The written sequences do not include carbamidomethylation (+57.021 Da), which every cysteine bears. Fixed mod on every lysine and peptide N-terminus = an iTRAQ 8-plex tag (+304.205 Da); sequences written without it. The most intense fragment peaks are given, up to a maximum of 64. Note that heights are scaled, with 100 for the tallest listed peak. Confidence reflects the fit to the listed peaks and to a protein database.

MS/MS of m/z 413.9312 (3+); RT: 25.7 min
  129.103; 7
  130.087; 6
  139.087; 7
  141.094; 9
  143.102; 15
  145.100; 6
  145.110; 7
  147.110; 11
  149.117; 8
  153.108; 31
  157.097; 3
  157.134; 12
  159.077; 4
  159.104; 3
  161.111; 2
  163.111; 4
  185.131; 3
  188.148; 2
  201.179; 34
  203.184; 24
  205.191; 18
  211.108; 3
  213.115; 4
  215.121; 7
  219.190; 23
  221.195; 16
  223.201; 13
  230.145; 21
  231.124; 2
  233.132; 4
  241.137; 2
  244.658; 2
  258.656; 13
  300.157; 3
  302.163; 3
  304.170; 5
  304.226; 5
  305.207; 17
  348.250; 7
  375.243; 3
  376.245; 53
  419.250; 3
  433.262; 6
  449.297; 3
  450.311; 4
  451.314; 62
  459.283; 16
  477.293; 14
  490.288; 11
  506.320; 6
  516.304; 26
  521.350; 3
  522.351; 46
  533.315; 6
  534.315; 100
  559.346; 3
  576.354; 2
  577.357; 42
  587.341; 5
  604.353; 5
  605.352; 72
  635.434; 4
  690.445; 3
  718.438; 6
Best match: ATGALAK (0.99)
Mods: only the fixed ones | Chemical formula: C41[13C]14H98N14[15N]2O15 | Calculated monoisotopic mass: 1238.7808 Da | Error: -7.3 ppm | Share of listed intensity explained: 55% | Cleavages seen: 6 of 6 | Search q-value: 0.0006 | Precursor neutral mass: 1238.772 Da
Ions assigned: 534.315: b3, 605.352: b4, 451.314: y1, 376.245: b1, 522.351: y2, 577.357: a4, 516.304: b3-H2O, 305.207: intact tag, 459.283: b2-H2O, 477.293: b2, 348.250: a1, 718.438: b5, 506.320: a3, 587.341: b4-H2O, 635.434: y3, 449.297: a2

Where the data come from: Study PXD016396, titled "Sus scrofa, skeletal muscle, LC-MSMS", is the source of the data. The specimen is from Sus scrofa domesticus. Recorded for this sample: run type: fraction series; strain: Duroc x Landrace x Large White crossbred; material: longissimus dorsi skeletal muscle; multiplexed diets: control (1.31% lysine), lysine deficiency (0.83% lysine), lysine rescue, pooled reference; fraction: 14. Proteolysis was carried out with trypsin. Which instrument and fragmentation? Orbitrap Fusion and HCD.